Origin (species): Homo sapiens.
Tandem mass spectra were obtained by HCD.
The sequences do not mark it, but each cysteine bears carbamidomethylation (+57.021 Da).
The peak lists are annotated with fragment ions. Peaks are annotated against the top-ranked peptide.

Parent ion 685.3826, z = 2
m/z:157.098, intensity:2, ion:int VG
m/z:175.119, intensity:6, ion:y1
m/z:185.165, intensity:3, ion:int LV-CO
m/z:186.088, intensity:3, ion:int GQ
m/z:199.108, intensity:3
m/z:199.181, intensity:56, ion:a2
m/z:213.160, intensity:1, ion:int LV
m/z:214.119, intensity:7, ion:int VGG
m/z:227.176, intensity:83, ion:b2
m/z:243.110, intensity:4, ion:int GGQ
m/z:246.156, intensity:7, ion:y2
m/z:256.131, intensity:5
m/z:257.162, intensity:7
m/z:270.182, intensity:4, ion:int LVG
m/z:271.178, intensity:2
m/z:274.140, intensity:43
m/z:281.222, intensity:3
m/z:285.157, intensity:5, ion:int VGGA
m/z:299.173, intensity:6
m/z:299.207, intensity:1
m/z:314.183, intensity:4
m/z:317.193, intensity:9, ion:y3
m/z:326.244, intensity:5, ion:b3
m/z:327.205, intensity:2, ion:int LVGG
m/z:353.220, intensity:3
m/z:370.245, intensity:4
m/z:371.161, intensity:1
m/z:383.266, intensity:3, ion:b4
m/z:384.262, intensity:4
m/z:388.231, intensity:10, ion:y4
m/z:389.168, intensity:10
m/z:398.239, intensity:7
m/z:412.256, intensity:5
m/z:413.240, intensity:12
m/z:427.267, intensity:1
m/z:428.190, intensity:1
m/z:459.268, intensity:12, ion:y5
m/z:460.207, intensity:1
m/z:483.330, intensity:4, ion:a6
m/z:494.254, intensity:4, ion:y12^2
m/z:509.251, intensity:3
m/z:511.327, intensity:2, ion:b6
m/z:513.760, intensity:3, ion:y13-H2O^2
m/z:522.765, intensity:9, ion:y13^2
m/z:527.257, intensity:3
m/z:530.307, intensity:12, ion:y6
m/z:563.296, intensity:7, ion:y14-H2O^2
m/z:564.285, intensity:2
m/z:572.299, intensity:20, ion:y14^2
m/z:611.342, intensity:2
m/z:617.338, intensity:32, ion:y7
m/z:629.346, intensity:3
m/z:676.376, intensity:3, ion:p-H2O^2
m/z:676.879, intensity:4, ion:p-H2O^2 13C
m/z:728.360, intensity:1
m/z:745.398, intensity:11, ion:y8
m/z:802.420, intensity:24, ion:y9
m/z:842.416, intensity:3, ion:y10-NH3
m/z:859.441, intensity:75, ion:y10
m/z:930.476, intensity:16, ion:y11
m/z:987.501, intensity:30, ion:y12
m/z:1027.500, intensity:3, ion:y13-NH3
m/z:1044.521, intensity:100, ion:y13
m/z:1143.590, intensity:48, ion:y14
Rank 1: ILVGGAGGQSAAAAAR
Probability: 99%
Elemental formula: C57H100N20O19 | Theoretical neutral mass: 1368.7474 Da | Precursor mass error: +2.4 ppm | Explained intensity: 82% | Organism: Homo sapiens | Order not fixed by the main ion series: none